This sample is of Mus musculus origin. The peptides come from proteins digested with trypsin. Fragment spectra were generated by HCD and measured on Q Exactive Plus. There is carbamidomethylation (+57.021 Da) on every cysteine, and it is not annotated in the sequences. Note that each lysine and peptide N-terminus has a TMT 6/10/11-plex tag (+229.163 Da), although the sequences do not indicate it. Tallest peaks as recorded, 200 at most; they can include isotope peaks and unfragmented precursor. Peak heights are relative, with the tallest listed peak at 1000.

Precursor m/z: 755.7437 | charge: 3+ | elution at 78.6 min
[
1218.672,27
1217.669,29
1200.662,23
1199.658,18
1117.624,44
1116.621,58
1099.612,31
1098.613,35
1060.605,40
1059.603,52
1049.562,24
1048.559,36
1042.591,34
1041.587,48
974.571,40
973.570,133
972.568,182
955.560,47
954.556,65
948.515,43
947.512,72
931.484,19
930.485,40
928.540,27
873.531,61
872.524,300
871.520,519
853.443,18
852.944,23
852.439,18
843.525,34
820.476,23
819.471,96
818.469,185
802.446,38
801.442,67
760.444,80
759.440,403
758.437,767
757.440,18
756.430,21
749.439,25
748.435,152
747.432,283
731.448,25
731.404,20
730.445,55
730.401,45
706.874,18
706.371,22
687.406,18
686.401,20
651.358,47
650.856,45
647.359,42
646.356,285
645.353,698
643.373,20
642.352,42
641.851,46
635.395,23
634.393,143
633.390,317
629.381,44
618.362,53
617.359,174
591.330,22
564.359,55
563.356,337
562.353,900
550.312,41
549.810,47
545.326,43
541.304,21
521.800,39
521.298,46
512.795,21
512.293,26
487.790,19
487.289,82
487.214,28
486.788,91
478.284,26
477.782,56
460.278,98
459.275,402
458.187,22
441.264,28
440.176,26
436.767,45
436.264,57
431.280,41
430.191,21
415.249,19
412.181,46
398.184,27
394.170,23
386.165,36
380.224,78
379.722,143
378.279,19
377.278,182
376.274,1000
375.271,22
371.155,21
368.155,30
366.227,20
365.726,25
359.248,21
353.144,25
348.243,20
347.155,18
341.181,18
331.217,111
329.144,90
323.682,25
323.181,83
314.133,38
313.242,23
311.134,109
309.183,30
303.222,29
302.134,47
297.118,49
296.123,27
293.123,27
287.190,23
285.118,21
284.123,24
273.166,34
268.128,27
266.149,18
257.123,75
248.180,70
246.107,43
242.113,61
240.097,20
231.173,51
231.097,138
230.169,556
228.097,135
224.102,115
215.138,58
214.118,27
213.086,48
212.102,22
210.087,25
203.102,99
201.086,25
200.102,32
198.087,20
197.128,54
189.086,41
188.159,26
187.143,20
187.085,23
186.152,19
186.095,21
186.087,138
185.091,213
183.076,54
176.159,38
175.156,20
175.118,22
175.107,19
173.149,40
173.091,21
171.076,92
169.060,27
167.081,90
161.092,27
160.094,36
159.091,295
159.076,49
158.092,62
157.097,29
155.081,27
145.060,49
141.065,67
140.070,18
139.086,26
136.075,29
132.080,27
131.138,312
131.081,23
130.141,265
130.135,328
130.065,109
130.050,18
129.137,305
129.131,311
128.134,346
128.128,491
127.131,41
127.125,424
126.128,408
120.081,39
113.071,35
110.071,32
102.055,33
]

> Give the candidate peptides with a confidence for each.
TQWLLTSGTTEANAWK
Posterior probability: 0.99

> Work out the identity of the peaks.
102.055 imm. E
126.128 reporter
127.125 reporter
127.131 reporter
128.128 reporter
128.134 reporter
129.131 reporter
129.137 reporter
130.135 reporter
130.141 reporter
131.081 int(GT-CO)
131.138 reporter
141.065 int(GT-H2O)
145.060 int(SG)
158.092 int(AN-CO)
159.076 int(GT)
159.091 imm. W
160.094 imm. W isotope
161.092 int(TS-CO)
171.076 int(TS-H2O)
173.091 int(EA-CO)
175.107 int(TT-CO)
183.076 int(EA-H2O)
185.091 int(TT-H2O)
186.087 int(AN)
186.095 int(TT-H2O) isotope
187.143 int(LT-CO)
189.086 int(TS)
197.128 int(LT-H2O)
201.086 int(EA)
203.102 int(TT)
213.086 int(TE-H2O)
215.138 int(LT)
228.097 int(TSG-H2O)
230.169 whole tag
231.097 int(TE)
231.173 whole tag isotope
246.107 int(TSG)
257.123 int(ANA)
273.166 y2-NH3²⁺
284.123 int(TEA-H2O)
302.134 int(TEA)
303.222 a1
331.217 b1
347.155 int(TSGT)
359.248 y1-NH3
376.274 y1
377.278 y1 isotope
378.279 y1 2nd isotope
386.165 int(EANA)
431.280 a2
441.264 b2-H2O
459.275 b2
460.278 b2 isotope
545.326 y2-NH3
562.353 y2
563.356 y2 isotope
564.359 y2 2nd isotope
617.359 a3
618.362 a3 isotope
633.390 y3
634.393 y3 isotope
635.395 y3 2nd isotope
645.353 b3
646.356 b3 isotope
647.359 b3 2nd isotope
730.401 y4-NH3
730.445 a4
731.404 y4-NH3 isotope
731.448 a4 isotope
747.432 y4
748.435 y4 isotope
749.439 y4 2nd isotope
758.437 b4
759.440 b4 isotope
760.444 b4 2nd isotope
801.442 y5-NH3
802.446 y5-NH3 isotope
818.469 y5
819.471 y5 isotope
820.476 y5 2nd isotope
843.525 a5
871.520 b5
872.524 b5 isotope
873.531 b5 2nd isotope
930.485 y6-NH3
931.484 y6-NH3 isotope
947.512 y6
948.515 y6 isotope
954.556 b6-H2O
955.560 b6-H2O isotope
972.568 b6
973.570 b6 isotope
974.571 b6 2nd isotope
1041.587 b7-H2O
1042.591 b7-H2O isotope
1048.559 y7
1049.562 y7 isotope
1059.603 b7
1060.605 b7 isotope
1098.613 b8-H2O
1099.612 b8-H2O isotope
1116.621 b8
1117.624 b8 isotope
1199.658 b9-H2O
1200.662 b9-H2O isotope
1217.669 b9
1218.672 b9 isotope

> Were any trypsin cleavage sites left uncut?
It has none.